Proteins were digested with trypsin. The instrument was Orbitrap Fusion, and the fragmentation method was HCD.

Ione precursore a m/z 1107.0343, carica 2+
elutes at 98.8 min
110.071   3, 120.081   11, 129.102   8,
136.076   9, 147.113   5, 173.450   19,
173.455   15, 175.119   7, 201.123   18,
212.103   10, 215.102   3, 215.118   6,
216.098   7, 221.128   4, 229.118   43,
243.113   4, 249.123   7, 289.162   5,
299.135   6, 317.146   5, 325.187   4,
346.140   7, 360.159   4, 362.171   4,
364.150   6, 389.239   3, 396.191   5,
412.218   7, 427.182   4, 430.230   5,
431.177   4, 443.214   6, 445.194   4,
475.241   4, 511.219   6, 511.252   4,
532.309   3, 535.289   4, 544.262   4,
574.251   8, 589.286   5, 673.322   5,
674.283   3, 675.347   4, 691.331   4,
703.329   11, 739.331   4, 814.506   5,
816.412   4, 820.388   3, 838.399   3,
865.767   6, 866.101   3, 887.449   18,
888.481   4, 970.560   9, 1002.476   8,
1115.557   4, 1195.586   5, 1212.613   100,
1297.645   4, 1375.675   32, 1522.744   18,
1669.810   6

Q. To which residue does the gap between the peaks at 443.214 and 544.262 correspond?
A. The gap comes to 101.048. The residue that fits is threonine (T), residue mass 101.048.

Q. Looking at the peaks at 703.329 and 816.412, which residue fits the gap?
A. The peaks are 113.083 apart, matching leucine or isoleucine (L/I) with residue mass 113.084.

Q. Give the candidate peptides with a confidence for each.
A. VDIDTFFYPLDAINNWNR
Estimated probability: 0.99

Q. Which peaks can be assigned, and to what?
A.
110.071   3 unassigned, 120.081   11 imm F, 129.102   8 unassigned,
136.076   9 imm Y, 147.113   5 unassigned, 173.450   19 unassigned,
173.455   15 unassigned, 175.119   7 y1, 201.123   18 DI-CO internal,
212.103   10 unassigned, 215.102   3 b2, 215.118   6 unassigned,
216.098   7 unassigned, 221.128   4 TF-CO internal, 229.118   43 DI internal,
243.113   4 unassigned, 249.123   7 TF internal, 289.162   5 y2,
299.135   6 unassigned, 317.146   5 unassigned, 325.187   4 unassigned,
346.140   7 DTF-H2O internal, 360.159   4 unassigned, 362.171   4 unassigned,
364.150   6 DTF internal, 389.239   3 unassigned, 396.191   5 TFF internal,
412.218   7 unassigned, 427.182   4 unassigned, 430.230   5 unassigned,
431.177   4 unassigned, 443.214   6 b4, 445.194   4 DIDT internal,
475.241   4 y3, 511.219   6 DTFF internal, 511.252   4 unassigned,
532.309   3 unassigned, 535.289   4 unassigned, 544.262   4 b5,
574.251   8 unassigned, 589.286   5 y4, 673.322   5 b6-H2O,
674.283   3 unassigned, 675.347   4 unassigned, 691.331   4 b6,
703.329   11 y5, 739.331   4 unassigned, 814.506   5 unassigned,
816.412   4 y6, 820.388   3 b7-H2O, 838.399   3 b7,
865.767   6 unassigned, 866.101   3 unassigned, 887.449   18 y7,
888.481   4 unassigned, 970.560   9 unassigned, 1002.476   8 y8,
1115.557   4 y9, 1195.586   5 y10-NH3, 1212.613   100 y10,
1297.645   4 unassigned, 1375.675   32 y11, 1522.744   18 y12,
1669.810   6 y13

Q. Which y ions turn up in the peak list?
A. y1, y2, y3, y4, y5, y6, y7, y8, y9, y10, y11, y12 and y13.